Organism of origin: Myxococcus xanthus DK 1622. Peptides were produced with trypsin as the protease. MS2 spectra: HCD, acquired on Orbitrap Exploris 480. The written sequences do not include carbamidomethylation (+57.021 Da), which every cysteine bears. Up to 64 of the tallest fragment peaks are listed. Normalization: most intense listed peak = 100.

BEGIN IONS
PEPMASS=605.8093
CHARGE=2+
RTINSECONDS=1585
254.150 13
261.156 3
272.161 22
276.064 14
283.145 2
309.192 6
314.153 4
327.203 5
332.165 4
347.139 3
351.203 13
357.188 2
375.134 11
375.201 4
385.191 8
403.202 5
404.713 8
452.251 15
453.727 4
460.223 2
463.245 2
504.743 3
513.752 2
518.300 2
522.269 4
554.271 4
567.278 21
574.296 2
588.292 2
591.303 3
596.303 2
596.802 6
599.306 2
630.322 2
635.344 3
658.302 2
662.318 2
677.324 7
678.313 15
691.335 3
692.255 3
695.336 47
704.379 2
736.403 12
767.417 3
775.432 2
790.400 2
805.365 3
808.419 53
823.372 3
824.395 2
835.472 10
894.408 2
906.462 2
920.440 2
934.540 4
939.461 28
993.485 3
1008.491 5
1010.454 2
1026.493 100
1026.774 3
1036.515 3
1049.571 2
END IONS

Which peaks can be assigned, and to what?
{"b3-H2O": 254.150, "b3": 272.161, "int(LSM-H2O)": 314.153, "int(LSM)": 332.165, "y3": 351.203, "b4-H2O": 385.191, "b4": 403.202, "y7++": 404.713, "y4": 452.251, "int(SMIQ)": 460.223, "y9-H2O++": 504.743, "y9++": 513.752, "y5": 567.278, "precursor-H2O++": 596.802, "y6-H2O": 677.324, "y6-NH3": 678.313, "y6": 695.336, "y7": 808.419, "y8": 939.461, "y9-H2O": 1008.491, "y9": 1026.493}

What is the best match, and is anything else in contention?
1) ALSMIQDTFGK	99%

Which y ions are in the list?
y3, y4, y5, y6, y7, y8 and y9.

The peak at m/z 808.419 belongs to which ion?
At m/z 808.419: y7, corresponding to the last 7 residues (IQDTFGK), charge 1+.